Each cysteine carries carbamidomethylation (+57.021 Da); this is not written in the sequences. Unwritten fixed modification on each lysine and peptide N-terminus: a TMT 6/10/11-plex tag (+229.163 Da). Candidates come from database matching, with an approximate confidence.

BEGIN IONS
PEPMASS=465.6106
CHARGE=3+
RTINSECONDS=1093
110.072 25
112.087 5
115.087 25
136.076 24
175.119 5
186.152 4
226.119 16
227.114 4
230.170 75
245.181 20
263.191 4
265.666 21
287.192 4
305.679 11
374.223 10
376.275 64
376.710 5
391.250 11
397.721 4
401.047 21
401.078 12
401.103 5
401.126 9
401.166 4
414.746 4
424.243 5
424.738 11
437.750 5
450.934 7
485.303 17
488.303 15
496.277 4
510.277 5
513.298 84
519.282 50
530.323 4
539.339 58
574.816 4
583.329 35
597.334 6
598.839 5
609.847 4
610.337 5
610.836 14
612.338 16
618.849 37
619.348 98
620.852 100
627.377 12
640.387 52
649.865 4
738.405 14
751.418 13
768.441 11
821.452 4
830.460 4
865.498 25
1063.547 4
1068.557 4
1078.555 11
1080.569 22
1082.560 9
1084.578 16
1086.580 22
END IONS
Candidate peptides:
- GSRPQTYK [0.99]
PTMs: only the fixed ones
Precursor mass error: +1.2 ppm
Matched intensity: 42%
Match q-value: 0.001
Precursor neutral mass: 1393.810 Da
Peak annotations:
  112.087 Imm-R-NH3
  136.076 Imm-Y
  230.170 intact tag
  265.666 b3^2+
  287.192 b1
  305.679 b4-NH3^2+
  374.223 b2
  376.275 y1
  424.243 y5-H2O^2+
  424.738 y5-NH3^2+
  510.277 b7^2+
  513.298 b3-NH3
  530.323 b3
  539.339 y2
  627.377 b4
  640.387 y3
  738.405 b5-NH3
  751.418 y4-NH3
  768.441 y4
  865.498 y5

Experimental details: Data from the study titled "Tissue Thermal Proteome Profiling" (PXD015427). The sample derives from Rattus norvegicus. Protease for the digest: trypsin. Mass spectrometer Q Exactive, fragmentation HCD.